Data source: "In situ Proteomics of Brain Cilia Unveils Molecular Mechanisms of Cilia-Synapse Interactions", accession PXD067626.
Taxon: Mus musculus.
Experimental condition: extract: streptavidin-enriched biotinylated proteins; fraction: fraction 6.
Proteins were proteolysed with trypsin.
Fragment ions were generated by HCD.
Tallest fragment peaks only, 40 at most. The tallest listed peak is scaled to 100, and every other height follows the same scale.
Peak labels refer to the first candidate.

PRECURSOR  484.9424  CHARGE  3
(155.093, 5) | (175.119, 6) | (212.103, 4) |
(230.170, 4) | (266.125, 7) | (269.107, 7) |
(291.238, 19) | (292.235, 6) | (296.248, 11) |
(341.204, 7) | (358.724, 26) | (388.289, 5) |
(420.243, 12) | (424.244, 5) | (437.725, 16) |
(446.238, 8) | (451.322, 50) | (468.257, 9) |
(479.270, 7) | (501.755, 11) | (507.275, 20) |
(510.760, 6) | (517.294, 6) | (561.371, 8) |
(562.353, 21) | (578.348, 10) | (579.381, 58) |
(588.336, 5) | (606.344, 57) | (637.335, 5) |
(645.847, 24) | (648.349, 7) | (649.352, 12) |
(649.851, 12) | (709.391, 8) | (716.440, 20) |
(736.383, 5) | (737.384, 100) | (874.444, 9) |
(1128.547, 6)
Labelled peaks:
ion	m/z
y_1 +K[+304.2071]	451.322
y_2 +Q	579.381
y_3 +H	716.440
y_3^2	358.724
y_4^2 +M	424.244
y_6^2 +SV	517.294
b_1 +[+304.2071]-D	420.243
b_2 +S	507.275
b_3 +V	606.344
b_4 +M	737.384
b_5 +H	874.444
b_5^2	437.725
b_6^2 +Q	501.755
y_2-18	561.371
y_2-17	562.353
b_3-18	588.336
a_3	578.348
a_4	709.391
precursor-17^3	479.270
int(HQ)	266.125
int(MH)	269.107
What it could be:
#1 [+304.2071]-DSVMHQK[+304.2071] - 99%
Precursor neutral mass: 1451.805 Da